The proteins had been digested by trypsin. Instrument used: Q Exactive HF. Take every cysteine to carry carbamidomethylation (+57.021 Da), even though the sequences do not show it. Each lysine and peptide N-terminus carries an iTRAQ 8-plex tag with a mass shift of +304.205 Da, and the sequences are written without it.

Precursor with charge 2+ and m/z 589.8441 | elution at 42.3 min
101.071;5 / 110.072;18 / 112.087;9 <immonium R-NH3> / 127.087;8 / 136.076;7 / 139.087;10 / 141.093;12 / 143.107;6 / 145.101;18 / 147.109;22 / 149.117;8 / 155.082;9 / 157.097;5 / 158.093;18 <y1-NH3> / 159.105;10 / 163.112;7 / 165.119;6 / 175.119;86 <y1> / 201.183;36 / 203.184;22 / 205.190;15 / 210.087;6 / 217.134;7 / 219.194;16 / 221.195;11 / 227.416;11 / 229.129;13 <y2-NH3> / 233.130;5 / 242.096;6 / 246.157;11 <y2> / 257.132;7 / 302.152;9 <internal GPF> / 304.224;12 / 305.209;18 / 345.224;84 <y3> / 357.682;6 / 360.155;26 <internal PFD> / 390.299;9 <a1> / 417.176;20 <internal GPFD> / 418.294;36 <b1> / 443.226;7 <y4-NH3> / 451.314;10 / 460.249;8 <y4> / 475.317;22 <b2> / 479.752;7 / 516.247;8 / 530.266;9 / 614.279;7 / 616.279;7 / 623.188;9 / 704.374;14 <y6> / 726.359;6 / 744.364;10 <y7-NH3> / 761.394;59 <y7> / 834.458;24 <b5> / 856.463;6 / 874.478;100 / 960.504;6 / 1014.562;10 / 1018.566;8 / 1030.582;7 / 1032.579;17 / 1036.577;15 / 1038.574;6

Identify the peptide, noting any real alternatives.
LGPFDVAR
Match probability: 0.99